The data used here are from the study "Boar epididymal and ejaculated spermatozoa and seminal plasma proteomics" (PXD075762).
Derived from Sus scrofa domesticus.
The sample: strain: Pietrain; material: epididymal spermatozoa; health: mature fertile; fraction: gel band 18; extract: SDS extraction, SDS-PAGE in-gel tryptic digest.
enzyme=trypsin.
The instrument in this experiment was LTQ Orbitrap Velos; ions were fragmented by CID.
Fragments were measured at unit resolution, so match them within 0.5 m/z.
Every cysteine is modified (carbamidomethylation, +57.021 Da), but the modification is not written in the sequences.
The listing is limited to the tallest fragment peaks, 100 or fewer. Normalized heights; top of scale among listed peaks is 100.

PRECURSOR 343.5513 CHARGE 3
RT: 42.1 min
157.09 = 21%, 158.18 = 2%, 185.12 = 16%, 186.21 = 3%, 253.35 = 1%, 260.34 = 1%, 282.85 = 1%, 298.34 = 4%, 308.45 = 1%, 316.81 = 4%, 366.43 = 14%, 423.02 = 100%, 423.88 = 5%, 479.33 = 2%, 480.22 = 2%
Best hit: ALLVLMGRR
How sure: confident
Modifications: none
Elemental formula: C45H85N15O10S
Error: -0.4 ppm
Explained intensity: 90%
Taxon: Sus scrofa
Observed mass: 1027.632 Da
Stretches of unproven order: L5-R9
Fragment matches:
mz,ion
157.09,a2 or y1-H2O
185.12,b2
298.34,b3
316.81,y5 2+
366.43,y6 2+
423.02,y7 2+
479.33,y8 2+